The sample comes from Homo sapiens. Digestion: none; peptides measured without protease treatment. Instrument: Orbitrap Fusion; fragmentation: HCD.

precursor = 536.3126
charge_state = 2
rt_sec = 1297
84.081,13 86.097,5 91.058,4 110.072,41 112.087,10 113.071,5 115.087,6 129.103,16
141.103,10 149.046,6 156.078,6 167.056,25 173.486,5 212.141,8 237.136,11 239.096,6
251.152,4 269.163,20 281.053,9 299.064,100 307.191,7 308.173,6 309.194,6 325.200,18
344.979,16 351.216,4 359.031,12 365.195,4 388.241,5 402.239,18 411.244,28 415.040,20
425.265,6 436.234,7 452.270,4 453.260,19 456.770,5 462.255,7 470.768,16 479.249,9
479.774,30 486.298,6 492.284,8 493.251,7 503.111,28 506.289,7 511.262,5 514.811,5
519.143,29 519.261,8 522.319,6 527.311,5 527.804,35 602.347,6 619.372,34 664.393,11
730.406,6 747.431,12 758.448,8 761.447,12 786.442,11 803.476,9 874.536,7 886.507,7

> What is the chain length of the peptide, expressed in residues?
Number of residues: 9.

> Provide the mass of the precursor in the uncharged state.
1070.611 Da, found by subtracting 1.00728 from the m/z and multiplying the difference by 2.

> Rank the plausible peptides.
APRQPPRHL
Match probability: 99%

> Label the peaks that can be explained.
86.097 imm(L/I); 110.072 imm(H); 112.087 imm(R-NH3); 141.103 a2; 251.152 y2-H2O; 269.163 y2; 307.191 b3-H2O; 308.173 b3-NH3; 325.200 b3; 351.216 int PPR; 402.239 b7^2; 425.265 y3; 436.234 b4-NH3; 452.270 y7^2; 453.260 b4; 462.255 b8-NH3^2; 470.768 b8^2; 492.284 y8-NH3^2; 522.319 y4; 527.311 prec-H2O^2; 527.804 prec-NH3^2; 602.347 y5-NH3; 619.372 y5; 730.406 y6-NH3; 747.431 y6; 786.442 b7-NH3; 803.476 b7; 886.507 y7-NH3

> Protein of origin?
Protein NYNRIN (NYNRIN, Q9P2P1), residues 751 to 759.

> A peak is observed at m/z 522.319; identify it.
The peak at m/z 522.319 comes from y4, that is, the last 4 residues (PRHL), charge 1+.

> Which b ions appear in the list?
b3, b4, b7 and b8.